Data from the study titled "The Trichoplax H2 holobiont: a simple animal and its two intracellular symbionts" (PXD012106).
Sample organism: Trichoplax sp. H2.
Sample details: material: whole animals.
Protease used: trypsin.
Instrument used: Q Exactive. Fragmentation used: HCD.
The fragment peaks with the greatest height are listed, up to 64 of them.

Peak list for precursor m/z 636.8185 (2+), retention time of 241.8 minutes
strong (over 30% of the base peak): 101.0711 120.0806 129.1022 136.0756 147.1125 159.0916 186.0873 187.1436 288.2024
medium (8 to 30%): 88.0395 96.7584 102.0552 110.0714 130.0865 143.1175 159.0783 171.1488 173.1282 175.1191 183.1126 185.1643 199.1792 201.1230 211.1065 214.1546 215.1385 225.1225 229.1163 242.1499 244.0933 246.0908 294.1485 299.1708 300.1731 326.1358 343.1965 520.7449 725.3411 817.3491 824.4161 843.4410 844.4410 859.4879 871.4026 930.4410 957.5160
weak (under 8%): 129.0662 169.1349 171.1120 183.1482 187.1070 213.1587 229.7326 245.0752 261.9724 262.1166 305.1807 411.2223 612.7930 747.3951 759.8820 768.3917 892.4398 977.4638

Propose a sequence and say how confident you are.
TLQIFNFDM(+15.99)K
Probability correct: 99%

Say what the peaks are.
88.0395,imm(D)
101.0711,imm(Q)
120.0806,imm(F)
129.1022,y1-H2O
130.0865,y1-NH3
147.1125,y1
187.1436,a2
215.1385,b2
294.1485,y2
343.1965,b3
520.7449,y8-H2O++
817.3491,y6
930.4410,y7

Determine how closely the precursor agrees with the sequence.
The m/z calculates to 636.8183, so the error is +0.3 ppm.

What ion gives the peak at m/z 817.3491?
Assignment for m/z 817.3491: y6, i.e. the last 6 residues (FNFDMK), charge 1+.